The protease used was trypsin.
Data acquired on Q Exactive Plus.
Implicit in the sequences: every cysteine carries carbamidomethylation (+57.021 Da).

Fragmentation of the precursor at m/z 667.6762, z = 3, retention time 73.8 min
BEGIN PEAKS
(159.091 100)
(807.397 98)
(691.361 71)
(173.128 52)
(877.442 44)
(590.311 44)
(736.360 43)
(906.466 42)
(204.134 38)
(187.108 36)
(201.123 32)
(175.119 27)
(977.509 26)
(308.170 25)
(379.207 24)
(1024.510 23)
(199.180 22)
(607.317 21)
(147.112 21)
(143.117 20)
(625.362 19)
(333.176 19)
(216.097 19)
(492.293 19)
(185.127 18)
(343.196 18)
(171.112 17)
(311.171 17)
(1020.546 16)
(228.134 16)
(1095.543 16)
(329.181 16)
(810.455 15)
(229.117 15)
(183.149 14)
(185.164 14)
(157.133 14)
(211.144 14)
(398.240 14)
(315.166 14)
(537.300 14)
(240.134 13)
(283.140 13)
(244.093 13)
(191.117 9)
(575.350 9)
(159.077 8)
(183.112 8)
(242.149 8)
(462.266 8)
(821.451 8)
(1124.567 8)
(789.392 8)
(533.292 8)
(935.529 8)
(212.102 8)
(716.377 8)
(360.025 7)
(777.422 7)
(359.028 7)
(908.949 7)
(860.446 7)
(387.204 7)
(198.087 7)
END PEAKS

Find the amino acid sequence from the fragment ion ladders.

Precursor: m/z 667.6762; charge: 3+; neutral mass: 2000.007 Da.

From a start of water plus a proton (19.018), the y ions read from the C-terminal end:
y1 147.112: +128.094 = K
y2 204.134: +57.022 = G
y3 333.176: +129.042 = E
y5 533.292: +200.116 = a mass that would fit L/I + S, or T + V
y6 590.311: +57.019 = G
y7 691.361: +101.050 = T
y8 877.442: +186.081 = W
y9 1024.510: +147.068 = F
y10 1095.543: +71.033 = A
Subtract the last y ion from the whole peptide (MH+): 905.47 = a gap, left open

b series from the N-terminal end, starting value H+ (1.007):
b2 171.112: +170.105 = a mass that would fit A + V, or G + L/I
b3 308.170: +137.058 = H
b4 379.207: +71.037 = A
b5 492.293: +113.086 = L/I
b6 607.317: +115.024 = D
b7 736.360: +129.043 = E
b8 807.397: +71.037 = A
b9 906.466: +99.069 = V
b10 977.509: +71.043 = A
b11 1124.567: +147.058 = F

Result: [170.105 Da]HALDEAVAFWTG[200.116 Da]EGK, incomplete where a mass is shown. Read L as L or I.

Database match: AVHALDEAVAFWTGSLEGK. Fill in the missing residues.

Gap 170.105 -> AV (170.106)
Gap 200.116 -> SL (200.116)
Whole peptide: calculated 2000.000 Da, measured 2000.007.

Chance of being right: 0.99
Interpreted peaks:
143.117	a2
147.112	y1
157.133	int. AL-CO
159.077	int. TG
159.091	imm. W
171.112	b2
173.128	int. SL-CO
183.112	int. SL-H2O
185.127	int. AL
187.108	y2-NH3
201.123	int. SL
204.134	y2
229.117	int. LD
242.149	int. AVA
308.170	b3
315.166	y3-H2O
333.176	y3
379.207	b4
492.293	b5
533.292	y5
590.311	y6
607.317	b6
691.361	y7
736.360	b7
789.392	b8-H2O
807.397	b8
877.442	y8
906.466	b9
977.509	b10
1024.510	y9
1095.543	y10
1124.567	b11